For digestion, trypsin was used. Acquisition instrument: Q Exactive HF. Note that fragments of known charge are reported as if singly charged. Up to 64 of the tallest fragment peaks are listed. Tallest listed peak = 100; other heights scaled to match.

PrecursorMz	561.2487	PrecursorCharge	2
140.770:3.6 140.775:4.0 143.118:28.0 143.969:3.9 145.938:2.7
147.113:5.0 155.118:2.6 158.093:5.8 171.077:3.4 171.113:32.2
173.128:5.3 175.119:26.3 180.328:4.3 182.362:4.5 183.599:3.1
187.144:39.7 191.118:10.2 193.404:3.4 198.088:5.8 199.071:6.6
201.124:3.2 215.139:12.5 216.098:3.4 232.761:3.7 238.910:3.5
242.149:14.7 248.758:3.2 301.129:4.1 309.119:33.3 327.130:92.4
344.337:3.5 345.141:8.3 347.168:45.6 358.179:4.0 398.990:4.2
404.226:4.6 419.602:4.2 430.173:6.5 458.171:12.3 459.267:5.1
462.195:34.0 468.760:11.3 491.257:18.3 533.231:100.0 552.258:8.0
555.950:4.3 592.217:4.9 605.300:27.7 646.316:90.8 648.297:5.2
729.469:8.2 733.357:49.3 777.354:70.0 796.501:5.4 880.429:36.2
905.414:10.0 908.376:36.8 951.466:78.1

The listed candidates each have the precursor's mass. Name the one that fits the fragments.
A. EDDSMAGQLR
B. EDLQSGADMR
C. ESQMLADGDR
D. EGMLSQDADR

C; ESQMLADGDR.

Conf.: 99%
Identified fragments: 158.093 y1-17, 175.119 y1, 198.088 int. SQ-18, 199.071 b2-18, 216.098 int. SQ, 327.130 b3-18, 345.141 b3, 347.168 y3, 458.171 b4-18, 462.195 y4, 533.231 y5, 646.316 y6, 777.354 y7, 905.414 y8